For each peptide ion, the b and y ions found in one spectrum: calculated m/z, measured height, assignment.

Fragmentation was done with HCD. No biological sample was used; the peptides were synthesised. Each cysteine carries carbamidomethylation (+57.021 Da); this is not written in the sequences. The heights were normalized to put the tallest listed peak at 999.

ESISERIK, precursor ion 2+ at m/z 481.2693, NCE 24
147.113 (160) y1
217.082 (253) b2
260.197 (32) y2
316.690 (110) y5^2+
330.166 (36) b3
351.674 (7) b6^2+
373.232 (376) y6^2+
408.217 (7) b7^2+
416.298 (180) y3
416.748 (440) y7^2+
417.198 (19) b4
545.341 (200) y4
546.241 (8) b5
632.373 (999) y5
702.342 (47) b6
745.457 (341) y6
815.426 (131) b7
832.489 (140) y7

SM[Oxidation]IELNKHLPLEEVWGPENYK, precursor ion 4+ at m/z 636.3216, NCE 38
147.113 (300) y1
235.075 (879) b2
310.176 (232) y2
325.661 (288) y5^2+
348.159 (186) b3
354.172 (42) y6^2+
424.219 (343) y3
447.211 (54) y7^2+
477.201 (156) b4
485.245 (57) b8^2+
541.787 (71) b9^2+
553.262 (155) y4
590.313 (79) b10^2+
646.855 (63) b11^2+
650.314 (626) y5
704.328 (64) b6
707.336 (999) y6
711.376 (126) b12^2+
775.898 (149) b13^2+
893.415 (405) y7
1082.566 (181) b9

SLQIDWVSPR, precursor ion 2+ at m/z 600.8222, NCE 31
175.119 (43) y1
201.123 (346) b2
272.172 (176) y2
322.679 (18) y5^2+
329.182 (463) b3
359.204 (549) y3
442.266 (47) b4
458.272 (371) y4
500.764 (35) y8^2+
557.293 (33) b5
557.306 (33) y9^2+
644.352 (646) y5
743.372 (23) b6
759.378 (999) y6
842.441 (9) b7
872.462 (955) y7
1000.521 (538) y8

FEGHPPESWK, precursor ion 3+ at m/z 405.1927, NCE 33
147.113 (198) y1
236.103 (13) b4^2+
277.118 (38) b2
323.663 (44) y5^2+
333.192 (72) y2
372.190 (190) y6^2+
420.224 (140) y3
440.719 (59) y7^2+
469.230 (30) y8^2+
471.199 (27) b4
533.751 (64) y9^2+
549.267 (47) y4
646.320 (310) y5
743.372 (999) y6
794.347 (4) b7
881.379 (6) b8

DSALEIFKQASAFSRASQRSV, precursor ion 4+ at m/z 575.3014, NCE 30
203.066 (184) b2
274.103 (107) b3
508.274 (124) y14^3+
519.278 (156) y9^2+
594.992 (217) y16^3+
598.313 (422) y11^2+
633.831 (414) y12^2+
638.006 (500) y17^3+
675.701 (651) y18^3+
697.860 (396) y13^2+
699.380 (999) y19^3+
761.908 (220) y14^2+
835.442 (258) y15^2+

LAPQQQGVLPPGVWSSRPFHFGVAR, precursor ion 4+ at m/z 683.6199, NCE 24
175.119 (4) y1
185.128 (32) b2
402.246 (7) y4
410.240 (7) b4
482.918 (16) y12^3+
515.941 (11) y13^3+
538.298 (9) b5
549.314 (8) y5
567.299 (23) y15^3+
587.317 (5) y10^2+
599.650 (999) y16^3+
630.833 (25) y11^2+
637.344 (75) y17^3+
666.357 (14) b6
689.374 (4) y19^3+
723.378 (52) b7
723.873 (89) y12^2+
732.060 (6) y20^3+
773.407 (11) y13^2+
774.747 (5) y21^3+
801.918 (37) y14^2+
822.447 (137) b8
849.784 (62) y23^3+
850.444 (402) y15^2+
898.971 (499) y16^2+
901.489 (4) b17^2+
930.494 (3) y8
935.531 (140) b9
955.513 (62) y17^2+
1033.558 (11) y19^2+
1097.587 (3) y20^2+

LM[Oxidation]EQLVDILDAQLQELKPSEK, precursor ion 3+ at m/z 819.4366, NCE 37
147.113 (72) y1
261.127 (318) b2
276.155 (72) y2
363.187 (127) y3
390.169 (172) b3
460.240 (999) y4
479.764 (23) y8^2+
518.228 (175) b4
536.306 (28) y9^2+
588.335 (250) y5
631.312 (93) b5
635.854 (27) y11^2+
693.367 (19) y12^2+
701.419 (117) y6
730.380 (43) b6
749.909 (28) y13^2+
806.451 (5) y14^2+
830.462 (110) y7
845.407 (86) b7
863.965 (18) y15^2+
913.499 (19) y16^2+
958.520 (125) y8
970.041 (7) y17^2+
1071.604 (108) y9
1186.602 (5) b10
1199.663 (47) y10
1257.640 (7) b11
1270.700 (73) y11
1385.727 (107) y12
1498.782 (63) b13
1498.811 (63) y13
1611.895 (10) y14
1726.922 (24) y15
1825.991 (7) y16

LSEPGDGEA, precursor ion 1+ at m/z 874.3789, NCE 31
201.123 (16) b2
219.098 (5) y2
276.119 (11) y3
330.166 (9) b3
391.146 (11) y4
448.167 (27) y5
484.240 (7) b5
545.220 (999) y6
599.267 (8) b6
656.289 (13) b7
674.263 (20) y7
785.331 (13) b8

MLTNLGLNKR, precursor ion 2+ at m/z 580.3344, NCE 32
175.119 (389) y1
245.132 (467) b2
303.214 (50) y2
346.180 (111) b3
350.727 (58) y6^2+
407.748 (87) y7^2+
417.257 (119) y3
458.272 (519) y8^2+
460.222 (85) b4
514.814 (260) y9^2+
530.341 (97) y4
573.307 (41) b5
587.362 (999) y5
700.446 (292) y6
814.489 (435) y7
915.537 (997) y8
1028.621 (108) y9

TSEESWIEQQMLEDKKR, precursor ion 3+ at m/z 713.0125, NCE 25
175.119 (81) y1
189.087 (417) b2
216.158 (27) y3^2+
303.214 (22) y2
318.130 (129) b3
338.193 (16) y5^2+
431.309 (41) y3
447.172 (118) b4
460.255 (24) y7^2+
524.284 (16) y8^2+
534.204 (59) b5
546.336 (27) y4
588.314 (83) y9^2+
652.835 (364) y10^2+
675.378 (40) y5
709.377 (582) y11^2+
720.284 (32) b6
788.462 (32) y6
802.417 (529) y12^2+
833.368 (19) b7
845.933 (862) y13^2+
910.454 (727) y14^2+
919.503 (55) y7
974.975 (999) y15^2+
1018.491 (280) y16^2+
1047.562 (19) y8
1304.663 (24) y10

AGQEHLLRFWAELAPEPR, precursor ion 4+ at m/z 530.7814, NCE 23
129.066 (4) b2
175.119 (4) y1
249.637 (468) y4^2+
272.172 (131) y2
285.156 (59) y5^2+
341.698 (4) y6^2+
401.214 (27) y3
437.232 (9) b11^3+
480.246 (72) b12^3+
498.267 (912) y4
517.940 (26) b13^3+
523.226 (3) b5
526.785 (12) b9^2+
541.619 (16) b14^3+
569.304 (85) y5
619.825 (25) b10^2+
636.310 (9) b6
655.344 (96) b11^2+
664.687 (17) y16^3+
682.388 (34) y6
683.694 (22) y17^3+
719.865 (999) b12^2+
776.407 (638) b13^2+
811.926 (196) b14^2+
905.495 (3) b8

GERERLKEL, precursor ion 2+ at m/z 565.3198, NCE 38
132.102 (193) y1
314.662 (300) b5^2+
389.239 (160) y3
435.251 (999) b7^2+
472.288 (490) y7^2+
499.773 (471) b8^2+
658.425 (153) y5
741.400 (400) b6
787.467 (235) y6